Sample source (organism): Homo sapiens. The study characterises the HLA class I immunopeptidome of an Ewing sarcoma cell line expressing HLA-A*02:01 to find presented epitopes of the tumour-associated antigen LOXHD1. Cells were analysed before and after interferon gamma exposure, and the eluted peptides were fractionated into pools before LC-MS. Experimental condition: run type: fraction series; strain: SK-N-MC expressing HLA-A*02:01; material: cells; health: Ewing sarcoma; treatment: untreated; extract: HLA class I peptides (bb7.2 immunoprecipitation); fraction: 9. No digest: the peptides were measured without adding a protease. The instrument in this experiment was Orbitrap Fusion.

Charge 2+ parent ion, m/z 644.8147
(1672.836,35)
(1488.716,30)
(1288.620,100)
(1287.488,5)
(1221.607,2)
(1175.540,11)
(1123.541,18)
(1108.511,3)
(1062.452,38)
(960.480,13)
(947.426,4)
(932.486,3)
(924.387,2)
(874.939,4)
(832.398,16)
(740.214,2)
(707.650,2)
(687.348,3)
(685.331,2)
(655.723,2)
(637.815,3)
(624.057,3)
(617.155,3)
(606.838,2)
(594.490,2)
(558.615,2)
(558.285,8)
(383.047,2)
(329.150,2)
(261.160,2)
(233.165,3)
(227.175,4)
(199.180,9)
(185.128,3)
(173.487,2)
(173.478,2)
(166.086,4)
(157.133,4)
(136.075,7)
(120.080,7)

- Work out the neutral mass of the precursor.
  Neutral mass: 1287.615 Da; formula: (m/z − 1.00728) × 2.

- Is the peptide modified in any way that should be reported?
  The answer is no.

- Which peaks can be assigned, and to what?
  166.086 [y1]; 329.150 [y2]; 685.331 [y5]; 832.398 [y6]; 947.426 [y7]; 1062.452 [y8]; 1175.540 [y9]; 227.175 [b2]; 960.480 [b8]; 1123.541 [b9]; 199.180 [a2]; 932.486 [a8]; 1288.620 [precursor]; 120.080 [immonium F]; 136.075 [immonium Y]

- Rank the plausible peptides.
  ILDDFREAYF (high, 99%)